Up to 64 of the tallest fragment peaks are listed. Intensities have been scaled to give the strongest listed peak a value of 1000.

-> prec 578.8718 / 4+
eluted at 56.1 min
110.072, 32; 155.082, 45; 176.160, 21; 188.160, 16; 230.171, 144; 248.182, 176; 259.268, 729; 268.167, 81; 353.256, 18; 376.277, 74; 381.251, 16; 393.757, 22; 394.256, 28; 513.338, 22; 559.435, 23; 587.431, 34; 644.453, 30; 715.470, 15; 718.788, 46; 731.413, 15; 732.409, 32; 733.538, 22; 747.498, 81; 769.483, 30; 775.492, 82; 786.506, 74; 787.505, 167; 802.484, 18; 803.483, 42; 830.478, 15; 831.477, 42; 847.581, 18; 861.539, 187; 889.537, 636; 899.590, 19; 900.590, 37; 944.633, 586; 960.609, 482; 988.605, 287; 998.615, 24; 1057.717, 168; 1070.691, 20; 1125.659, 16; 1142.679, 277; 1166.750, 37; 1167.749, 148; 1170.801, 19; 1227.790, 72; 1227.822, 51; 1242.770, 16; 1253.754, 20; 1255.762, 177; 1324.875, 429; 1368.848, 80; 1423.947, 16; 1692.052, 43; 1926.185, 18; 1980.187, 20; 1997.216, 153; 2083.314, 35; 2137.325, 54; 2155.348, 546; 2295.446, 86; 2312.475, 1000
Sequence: (+229.16)-K(+229.16)GMNVPGILPNK(+229.16)K(+229.16)
Match confidence: 0.99
Modified residues: a TMT 6/10/11-plex tag on the N-terminus, a TMT 6/10/11-plex tag on K1, a TMT 6/10/11-plex tag on K12 and a TMT 6/10/11-plex tag on K13 | Elemental formula: C94[13C]16H190N22[15N]4O24S | Calculated mass: 2311.4585 Da | Precursor mass error: -0.2 ppm | Intensity explained: 63% | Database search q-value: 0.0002 | Protein's organism: Bacillus subtilis | Observed mass: 2311.458 Da | Residues whose order the peaks leave open: none
Fragment assignments:
110.072, 32 [unknown]; 155.082, 45 [unknown]; 176.160, 21 [unknown]; 188.160, 16 [unknown]; 230.171, 144 [intact tag]; 248.182, 176 [unknown]; 259.268, 729 [unknown]; 268.167, 81 [int. PGI]; 353.256, 18 [unknown]; 376.277, 74 [y1+]; 381.251, 16 [int. PGIL]; 393.757, 22 [unknown]; 394.256, 28 [unknown]; 513.338, 22 [y10+++]; 559.435, 23 [a1+]; 587.431, 34 [b1+]; 644.453, 30 [b2+]; 715.470, 15 [unknown]; 718.788, 46 [unknown]; 731.413, 15 [unknown]; 732.409, 32 [unknown]; 733.538, 22 [y2+]; 747.498, 81 [a3+]; 769.483, 30 [unknown]; 775.492, 82 [b3+]; 786.506, 74 [unknown]; 787.505, 167 [unknown]; 802.484, 18 [unknown]; 803.483, 42 [unknown]; 830.478, 15 [unknown]; 831.477, 42 [unknown]; 847.581, 18 [y3+]; 861.539, 187 [a4+]; 889.537, 636 [b4+]; 899.590, 19 [unknown]; 900.590, 37 [unknown]; 944.633, 586 [y4+]; 960.609, 482 [a5+]; 988.605, 287 [b5+]; 998.615, 24 [unknown]; 1057.717, 168 [y5+]; 1070.691, 20 [unknown]; 1125.659, 16 [b7-NH3+]; 1142.679, 277 [b7+]; 1166.750, 37 [unknown]; 1167.749, 148 [unknown]; 1170.801, 19 [y6+]; 1227.790, 72 [unknown]; 1227.822, 51 [y7+]; 1242.770, 16 [unknown]; 1253.754, 20 [unknown]; 1255.762, 177 [b8+]; 1324.875, 429 [y8+]; 1368.848, 80 [b9+]; 1423.947, 16 [y9+]; 1692.052, 43 [unknown]; 1926.185, 18 [unknown]; 1980.187, 20 [unknown]; 1997.216, 153 [unknown]; 2083.314, 35 [unknown]; 2137.325, 54 [unknown]; 2155.348, 546 [unknown]; 2295.446, 86 [unknown]; 2312.475, 1000 [parent+]

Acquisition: Organism: Bacillus subtilis PY79. Recorded for this sample: strain: PY79; material: mature spores; extract: high pH reversed-phase peptide fraction; fraction: 8. Enzyme: trypsin. What were the spectra measured on? Orbitrap Fusion.